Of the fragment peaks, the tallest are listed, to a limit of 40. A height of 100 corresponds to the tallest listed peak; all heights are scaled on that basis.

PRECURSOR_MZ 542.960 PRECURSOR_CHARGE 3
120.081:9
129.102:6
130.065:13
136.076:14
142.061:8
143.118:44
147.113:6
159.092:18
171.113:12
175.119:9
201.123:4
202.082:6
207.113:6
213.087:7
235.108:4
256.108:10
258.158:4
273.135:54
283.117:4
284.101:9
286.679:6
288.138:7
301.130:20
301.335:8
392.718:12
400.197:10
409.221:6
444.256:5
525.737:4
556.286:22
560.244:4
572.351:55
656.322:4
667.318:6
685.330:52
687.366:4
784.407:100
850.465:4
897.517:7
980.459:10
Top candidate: GLSNACALLPDPARTK
Probability correct: 90%
Mods: none
Formula: C69H119N21O22S
Calculated monoisotopic mass: 1625.8559 Da
Matched intensity: 26%
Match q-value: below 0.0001
Taxon: Mus musculus
Observed mass: 1625.858 Da
Stretches of unproven order: G1-L2, S3-L8, P10-D11, P12-T15
Fragment matches: 572.35 y5, 143.12 a2, 171.11 b2, 392.72 y7^2+, 897.52 y8, 288.14 CAL internal, 129.10 y1-18, 147.11 y1, 286.68 y5^2+
Probable co-eluting peptide: NWVEFYAR (2+, m/z 542.77): 175.12 y1, 301.13 b2, 400.20 b3, 409.22 y3, 556.29 y4, 685.33 y5

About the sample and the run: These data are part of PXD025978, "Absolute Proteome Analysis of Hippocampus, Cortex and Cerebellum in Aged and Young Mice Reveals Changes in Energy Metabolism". Organism of origin: Mus musculus. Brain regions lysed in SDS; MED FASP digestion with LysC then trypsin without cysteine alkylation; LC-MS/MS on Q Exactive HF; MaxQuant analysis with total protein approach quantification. Experimental condition: strain: C57BL/10J; extract: SDS lysate, MED FASP LysC and trypsin digest. The sample was digested using trypsin. Fragmentation: HCD; instrument: Q Exactive HF.